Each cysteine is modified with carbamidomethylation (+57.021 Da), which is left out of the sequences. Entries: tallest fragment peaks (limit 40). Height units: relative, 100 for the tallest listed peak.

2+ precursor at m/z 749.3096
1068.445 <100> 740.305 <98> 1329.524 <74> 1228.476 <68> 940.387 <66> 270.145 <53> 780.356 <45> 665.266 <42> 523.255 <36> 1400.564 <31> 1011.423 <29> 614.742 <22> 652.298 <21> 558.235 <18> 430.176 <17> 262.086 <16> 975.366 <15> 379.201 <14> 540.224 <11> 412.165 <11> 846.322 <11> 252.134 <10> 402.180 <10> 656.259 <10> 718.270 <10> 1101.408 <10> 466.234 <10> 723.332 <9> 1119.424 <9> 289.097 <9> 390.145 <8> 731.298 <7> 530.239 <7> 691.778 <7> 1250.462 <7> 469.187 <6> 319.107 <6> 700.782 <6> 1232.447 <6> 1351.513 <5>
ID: PATCGACGAEGSMTK - firm
Error: -0.8 ppm
Bonds covered: 14 of 14
From protein: Regulatory protein, FmdB family (MXAN_3699, Q1D637)
Location: 26-40
Termini: one end was not made by the enzyme
Order not fixed by the main ion series: none
Peak annotations: 252.134: b3-H2O; 262.086: internal TC; 270.145: b3; 289.097: internal CGA; 319.107: internal TCG; 379.201: y3; 390.145: internal ATCG; 402.180: a4; 412.165: b4-H2O; 430.176: b4; 466.234: y4; 469.187: b5-H2O; 523.255: y5; 530.239: a6; 540.224: b6-H2O; 558.235: b6; 614.742: y12^2; 652.298: y6; 656.259: y13-H2O^2; 665.266: y13^2; 691.778: y14-H2O^2; 700.782: y14^2; 718.270: b7; 723.332: y7; 740.305: prec-H2O^2; 780.356: y8; 846.322: b9; 940.387: y9; 975.366: b10; 1011.423: y10; 1068.445: y11; 1101.408: b12-H2O; 1119.424: b12; 1228.476: y12; 1232.447: b13-H2O; 1250.462: b13; 1329.524: y13; 1351.513: b14; 1400.564: y14

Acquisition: The biological source of the sample is Myxococcus xanthus DK 1622. Experimental condition: strain: DK1622 background; material: cells. The protease used was trypsin. These are HCD spectra acquired on Orbitrap Exploris 480.